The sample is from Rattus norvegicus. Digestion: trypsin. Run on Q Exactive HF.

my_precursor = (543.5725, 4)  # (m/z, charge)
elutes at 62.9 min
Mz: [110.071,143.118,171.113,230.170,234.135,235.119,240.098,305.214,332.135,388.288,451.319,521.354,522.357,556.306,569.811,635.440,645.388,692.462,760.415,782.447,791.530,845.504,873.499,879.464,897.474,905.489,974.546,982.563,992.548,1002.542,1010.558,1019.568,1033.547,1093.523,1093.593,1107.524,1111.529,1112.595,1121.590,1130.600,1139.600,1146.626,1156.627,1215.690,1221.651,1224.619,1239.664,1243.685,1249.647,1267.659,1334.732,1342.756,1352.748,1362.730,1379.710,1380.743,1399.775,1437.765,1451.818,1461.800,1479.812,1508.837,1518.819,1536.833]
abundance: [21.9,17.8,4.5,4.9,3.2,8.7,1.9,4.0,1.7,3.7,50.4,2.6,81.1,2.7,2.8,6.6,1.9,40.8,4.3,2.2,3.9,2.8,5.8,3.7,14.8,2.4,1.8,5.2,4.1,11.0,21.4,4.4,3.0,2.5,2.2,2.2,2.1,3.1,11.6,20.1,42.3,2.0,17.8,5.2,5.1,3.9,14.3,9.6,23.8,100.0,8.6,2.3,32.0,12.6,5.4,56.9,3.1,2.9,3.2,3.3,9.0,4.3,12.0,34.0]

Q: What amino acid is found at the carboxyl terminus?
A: Lysine [K].

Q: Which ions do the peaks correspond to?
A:
m/z 451.319: y1
m/z 522.357: y2
m/z 635.440: y3
m/z 692.462: y4
m/z 791.530: y5
m/z 235.119: b2
m/z 782.447: b4
m/z 897.474: b5
m/z 1010.558: b6
m/z 1139.600: b7
m/z 1267.659: b8
m/z 1380.743: b9
m/z 1479.812: b10
m/z 1536.833: b11
m/z 332.135: b3-H2O
m/z 879.464: b5-H2O
m/z 992.548: b6-H2O
m/z 1121.590: b7-H2O
m/z 1249.647: b8-H2O
m/z 1362.730: b9-H2O
m/z 1461.800: b10-H2O
m/z 1518.819: b11-H2O
m/z 982.563: a6
m/z 1239.664: a8
m/z 1352.748: a9
m/z 1451.818: a10
m/z 1508.837: a11
m/z 143.118: int(GI-CO)
m/z 171.113: int(GI)
m/z 645.388: int(PDK[TMTpro])
m/z 760.415: int(PDK[TMTpro]D)
m/z 873.499: int(PDK[TMTpro]DL)
m/z 1002.542: int(PDK[TMTpro]DLE)
m/z 110.071: immonium H
m/z 305.214: whole tag

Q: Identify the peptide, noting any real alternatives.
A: HPDK[TMTpro]DLEQLVGIAK[TMTpro]
Conf.: firm

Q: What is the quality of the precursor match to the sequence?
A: Referenced to the computed m/z of 543.5725, the error is +0.1 ppm.